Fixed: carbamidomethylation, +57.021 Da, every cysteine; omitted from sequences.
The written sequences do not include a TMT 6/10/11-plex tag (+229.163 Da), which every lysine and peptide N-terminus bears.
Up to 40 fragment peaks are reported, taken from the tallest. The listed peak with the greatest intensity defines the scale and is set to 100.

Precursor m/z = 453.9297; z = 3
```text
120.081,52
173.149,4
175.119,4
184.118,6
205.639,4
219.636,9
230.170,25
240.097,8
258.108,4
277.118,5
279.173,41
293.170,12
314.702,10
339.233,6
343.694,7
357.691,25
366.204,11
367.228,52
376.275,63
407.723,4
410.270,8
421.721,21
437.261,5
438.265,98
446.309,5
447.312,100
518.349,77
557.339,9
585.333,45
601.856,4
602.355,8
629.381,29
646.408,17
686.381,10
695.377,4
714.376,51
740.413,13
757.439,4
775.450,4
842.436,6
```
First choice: HAFEQAAK
Confidence: 0.99
Backbone bonds with an ion: 7 of 7 | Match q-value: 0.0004 | Protein: Amidohydrolase-related domain-containing protein (CTHT_0019320, G0S318) | Location: 324-331 | Species: Chaetomium thermophilum | Observed mass: 1358.767 Da | Residues whose order the peaks leave open: none
Peak assignments: y1 at 376.275, y2 at 447.312, y3 at 518.349, y4 at 646.408, y5 at 775.450, b1 at 367.228, b1²⁺ at 184.118, b2 at 438.265, b2²⁺ at 219.636, b3 at 585.333, b3²⁺ at 293.170, b4 at 714.376, b4²⁺ at 357.691, b5 at 842.436, b5²⁺ at 421.721, y4-NH3 at 629.381, y5-H2O at 757.439, a1 at 339.233, a2 at 410.270, a3 at 557.339, a4 at 686.381, int EQ-H2O at 240.097, int EQ at 258.108, int FE at 277.118, Imm-F at 120.081, tag ion at 230.170

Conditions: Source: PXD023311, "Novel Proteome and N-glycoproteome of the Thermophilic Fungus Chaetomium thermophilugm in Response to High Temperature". The biological source of the sample is Thermochaetoides thermophila. Sample conditions: strain: CGMCC 3.17990; material: mycelium; medium: CCM medium; time: 3 days growth; temperature: 30, 50 and 55 °C mixed in one TMT set; fraction: 2. Proteins were cut into peptides with trypsin. Acquired on Q Exactive Plus with HCD.